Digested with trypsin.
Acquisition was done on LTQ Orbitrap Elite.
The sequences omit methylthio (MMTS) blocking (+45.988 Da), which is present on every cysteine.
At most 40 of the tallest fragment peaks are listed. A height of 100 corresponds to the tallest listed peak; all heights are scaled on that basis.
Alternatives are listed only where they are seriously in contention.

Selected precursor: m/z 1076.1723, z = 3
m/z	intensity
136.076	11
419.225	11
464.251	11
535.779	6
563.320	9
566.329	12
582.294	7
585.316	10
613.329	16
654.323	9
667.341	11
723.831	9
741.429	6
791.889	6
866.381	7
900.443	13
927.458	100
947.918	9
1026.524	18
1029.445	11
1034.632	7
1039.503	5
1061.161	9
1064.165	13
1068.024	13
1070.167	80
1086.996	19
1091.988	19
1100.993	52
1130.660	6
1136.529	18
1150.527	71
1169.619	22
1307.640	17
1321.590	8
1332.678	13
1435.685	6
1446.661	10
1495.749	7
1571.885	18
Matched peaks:
419.225 → y5
667.341 → y7
927.458 → y9
1026.524 → y10
582.294 → y11++
1307.640 → y13
654.323 → y13++
1435.685 → y14
791.889 → y15++
866.381 → y16++
947.918 → y17++
1029.445 → y18++
1321.590 → y24++
900.443 → b8
535.779 → b10++
1169.619 → b11
585.316 → b11++
1332.678 → b12
1495.749 → b13
1100.993 → b19++
1150.527 → b20++
1091.988 → b19-H2O++
1070.167 → parent-H2O+++
136.076 → immonium Y
Possible sequences:
- ISRVEAEDLGVYYCFQGSHVPYTFGGGTK [0.99]
Mods: only the fixed ones
Calculated mass: 3225.4900 Da
Error: +1.6 ppm
Intensity explained: 74%
Bond coverage: 14 of 28
Precursor neutral mass: 3225.495 Da
Order not shown by the fragments: I1-E5, A6-D8, L9-G10, G17-S18, P21-Y22, T23-F24, G25-K29